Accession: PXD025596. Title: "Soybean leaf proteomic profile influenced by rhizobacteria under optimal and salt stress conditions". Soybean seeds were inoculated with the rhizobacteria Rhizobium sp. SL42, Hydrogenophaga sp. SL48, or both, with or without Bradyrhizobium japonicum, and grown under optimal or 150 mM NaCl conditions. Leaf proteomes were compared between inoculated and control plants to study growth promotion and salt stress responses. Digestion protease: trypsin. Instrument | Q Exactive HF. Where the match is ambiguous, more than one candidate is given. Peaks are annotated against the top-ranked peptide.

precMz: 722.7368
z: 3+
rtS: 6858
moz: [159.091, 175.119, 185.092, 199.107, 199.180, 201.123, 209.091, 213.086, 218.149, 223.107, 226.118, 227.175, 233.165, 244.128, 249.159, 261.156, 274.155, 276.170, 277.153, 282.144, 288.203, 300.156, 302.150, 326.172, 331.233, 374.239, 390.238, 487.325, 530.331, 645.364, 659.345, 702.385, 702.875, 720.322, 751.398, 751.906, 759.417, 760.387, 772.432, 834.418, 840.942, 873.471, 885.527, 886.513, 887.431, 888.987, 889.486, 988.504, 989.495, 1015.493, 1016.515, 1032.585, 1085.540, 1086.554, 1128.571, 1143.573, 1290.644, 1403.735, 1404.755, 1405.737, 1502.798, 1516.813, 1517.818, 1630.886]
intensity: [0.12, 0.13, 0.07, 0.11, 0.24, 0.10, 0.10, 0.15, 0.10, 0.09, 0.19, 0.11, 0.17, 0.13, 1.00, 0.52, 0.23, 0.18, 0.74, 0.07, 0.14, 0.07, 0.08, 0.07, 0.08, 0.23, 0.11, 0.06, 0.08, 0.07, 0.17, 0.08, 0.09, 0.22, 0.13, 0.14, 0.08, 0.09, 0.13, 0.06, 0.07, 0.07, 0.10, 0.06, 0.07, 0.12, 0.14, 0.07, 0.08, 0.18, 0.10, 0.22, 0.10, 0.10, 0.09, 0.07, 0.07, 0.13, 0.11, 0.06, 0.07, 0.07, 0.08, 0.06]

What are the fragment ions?
261.16 [y2], 374.24 [y3], 487.33 [y4], 645.36 [y10++], 751.40 [y12++], 888.99 [y14++], 277.15 [b2], 390.24 [b3], 1404.76 [b11], 702.88 [b11++], 244.13 [y2-NH3], 249.16 [a2], 751.91 [y12++ isotope], 889.49 [y14++ isotope]

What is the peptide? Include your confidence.
1. YLIFKPDREELFQILNK (0.99)

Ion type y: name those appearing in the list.
y2, y3, y4, y10, y12 and y14.